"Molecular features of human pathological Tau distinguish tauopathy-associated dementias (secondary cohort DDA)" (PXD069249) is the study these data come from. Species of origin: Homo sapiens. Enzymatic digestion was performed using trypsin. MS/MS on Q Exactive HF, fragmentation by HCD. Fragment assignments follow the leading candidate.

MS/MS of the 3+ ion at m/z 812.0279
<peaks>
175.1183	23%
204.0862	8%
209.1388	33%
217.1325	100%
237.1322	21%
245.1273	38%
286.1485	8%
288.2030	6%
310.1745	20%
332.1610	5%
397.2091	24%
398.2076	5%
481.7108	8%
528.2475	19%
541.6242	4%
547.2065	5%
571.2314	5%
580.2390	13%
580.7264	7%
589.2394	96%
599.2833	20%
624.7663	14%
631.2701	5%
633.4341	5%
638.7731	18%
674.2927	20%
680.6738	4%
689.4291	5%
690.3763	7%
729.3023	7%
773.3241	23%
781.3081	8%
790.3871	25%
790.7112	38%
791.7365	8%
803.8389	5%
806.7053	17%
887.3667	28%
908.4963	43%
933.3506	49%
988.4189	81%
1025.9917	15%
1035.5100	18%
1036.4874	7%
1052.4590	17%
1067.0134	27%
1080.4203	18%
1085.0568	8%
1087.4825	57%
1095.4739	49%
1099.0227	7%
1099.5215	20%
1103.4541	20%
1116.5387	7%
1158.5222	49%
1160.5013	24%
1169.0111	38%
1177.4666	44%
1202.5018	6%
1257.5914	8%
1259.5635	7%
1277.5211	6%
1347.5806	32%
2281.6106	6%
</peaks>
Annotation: 217.1325 [a2]; 589.2394 [b10²⁺]; 988.4189 [y8]; 1087.4825 [y9]; 1095.4739 [y19²⁺]; 1158.5222 [y10]; 1177.4666 [b10]; 245.1273 [b2]; 1169.0111 [y20²⁺]; 1347.5806 [b12]; 887.3667 [y7]; 1160.5013 [y20-NH3²⁺]; 397.2091 [y3]; 773.3241 [y6]; 674.2927 [b12²⁺]; 310.1745 [y2]; 599.2833 [y5]; 528.2475 [y4]; 638.7731 [b11²⁺]; 580.2390 [b10-H2O²⁺]; 1257.5914 [y11]; 580.7264 [b10-NH3²⁺]; 332.1610 [b3]
Plausible peptides:
* PFSTEDRDNDVAVTNC(+71.04)AMSYK - 99%
Intensity explained: 59% | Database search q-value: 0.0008 | From protein: Tenascin-R (TNR, Q92752) | Organism: Homo sapiens | Precursor neutral mass: 2433.062 Da